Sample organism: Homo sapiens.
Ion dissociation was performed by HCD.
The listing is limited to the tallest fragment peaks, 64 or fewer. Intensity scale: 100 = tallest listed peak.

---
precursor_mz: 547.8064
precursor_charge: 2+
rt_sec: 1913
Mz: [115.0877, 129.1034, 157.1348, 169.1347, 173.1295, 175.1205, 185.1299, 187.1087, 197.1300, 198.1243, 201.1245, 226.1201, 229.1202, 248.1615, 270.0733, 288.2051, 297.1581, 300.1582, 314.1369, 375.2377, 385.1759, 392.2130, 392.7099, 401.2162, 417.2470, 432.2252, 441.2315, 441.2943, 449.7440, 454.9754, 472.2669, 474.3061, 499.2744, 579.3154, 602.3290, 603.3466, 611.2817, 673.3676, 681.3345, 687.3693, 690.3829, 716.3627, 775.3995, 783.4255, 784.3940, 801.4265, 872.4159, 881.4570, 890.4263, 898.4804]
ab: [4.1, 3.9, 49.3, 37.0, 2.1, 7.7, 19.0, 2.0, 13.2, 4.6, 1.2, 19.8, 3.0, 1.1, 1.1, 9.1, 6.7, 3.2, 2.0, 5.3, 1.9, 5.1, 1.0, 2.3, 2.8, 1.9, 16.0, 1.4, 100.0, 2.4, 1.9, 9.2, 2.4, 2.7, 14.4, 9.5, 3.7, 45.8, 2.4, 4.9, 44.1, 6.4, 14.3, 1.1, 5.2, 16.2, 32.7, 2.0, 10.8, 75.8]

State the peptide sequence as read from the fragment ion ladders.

Precursor: m/z 547.8064; charge: 2+; neutral mass: 1093.598 Da.

The y ladder begins at 19.018 (water plus a proton) and is read from the C-terminus:
y1 175.1205: +156.1027 = R
y2 288.2051: +113.0846 = L/I
y3 417.2470: +129.0419 = E
y5 602.3290: +185.0820 = a gap that could be A + N, or G + Q
y6 673.3676: +71.0386 = A
y7 801.4265: +128.0589 = Q
y8 898.4804: +97.0539 = P
From the last y ion to the intact peptide (MH+): 196.13 = a gap that could be P + V

Putting the steps together: (196.13 Da)PQA(185.0820 Da)ELR. This is not a full sequence. L stands for leucine or isoleucine, which have the same mass.

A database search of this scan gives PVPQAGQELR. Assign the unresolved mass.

PV accounts for the 196.13 gap (calc. 196.121).
GQ accounts for the 185.0820 gap (calc. 185.080).
Whole peptide: calculated 1093.588 Da, measured 1093.598.

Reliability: high
Matched peaks: 169.1347 (a2), 175.1205 (y1), 197.1300 (b2), 198.1243 (internal PQ-CO), 226.1201 (internal PQ), 288.2051 (y2), 297.1581 (internal PQA), 392.2130 (y7-H2O 2+), 401.2162 (y7 2+), 417.2470 (y3), 441.2315 (y8-NH3 2+), 449.7440 (y8 2+), 499.2744 (y9 2+), 602.3290 (y5), 611.2817 (internal PQAGQE), 673.3676 (y6), 784.3940 (y7-NH3), 801.4265 (y7), 881.4570 (y8-NH3), 898.4804 (y8)